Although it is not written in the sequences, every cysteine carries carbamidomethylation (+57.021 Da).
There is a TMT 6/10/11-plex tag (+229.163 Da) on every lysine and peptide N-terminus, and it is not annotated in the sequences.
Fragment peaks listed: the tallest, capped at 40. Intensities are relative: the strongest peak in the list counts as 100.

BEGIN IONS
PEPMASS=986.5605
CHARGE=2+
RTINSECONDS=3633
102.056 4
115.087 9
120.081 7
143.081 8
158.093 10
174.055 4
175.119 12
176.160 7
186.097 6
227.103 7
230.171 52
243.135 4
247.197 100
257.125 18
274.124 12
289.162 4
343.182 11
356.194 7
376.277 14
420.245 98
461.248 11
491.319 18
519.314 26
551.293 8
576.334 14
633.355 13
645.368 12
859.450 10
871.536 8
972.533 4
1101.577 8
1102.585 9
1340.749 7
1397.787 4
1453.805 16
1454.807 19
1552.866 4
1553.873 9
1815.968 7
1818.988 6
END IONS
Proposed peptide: W(kyn)VGGPEIELIAIATGGR (confidence 90%)
Modified residues: oxidation to kynurenine on W1 | Formula: C86[13C]4H147N22[15N]O26 | Theoretical neutral mass: 1971.0992 Da | Protein match: T-complex protein 1 subunit epsilon (Cct5, P80316) | Position in protein: 324-340 | Organism: Mus musculus | Neutral mass: 1971.106 Da | Residues the ladder does not order: P5-E6, A11-I12, A13-T14
Explained peaks: 102.056 -> imm(E); 158.093 -> y1-17; 175.119 -> y1; 227.103 -> internal-PE; 230.171 -> cleaved tag; 243.135 -> internal-EI; 289.162 -> y3; 420.245 -> b1; 461.248 -> y5; 491.319 -> a2; 519.314 -> b2; 576.334 -> b3; 633.355 -> b4; 645.368 -> y7; 859.450 -> b6; 871.536 -> y9; 972.533 -> b7; 1101.577 -> b8; 1102.585 -> b8+i; 1453.805 -> y15; 1454.807 -> y15+i; 1552.866 -> y16

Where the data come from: Biological source: Mus musculus. The sample: strain: C57BL/6 background; material: tibialis anterior muscle; health: mixed: healthy and Duchenne muscular dystrophy models; time: 16 weeks of age; multiplexed genotypes: wild type, mdx, mdx52 (3 mice each); fraction: IEF fraction 52. enzyme=trypsin. Spectra were acquired by HCD fragmentation; the instrument was Q Exactive.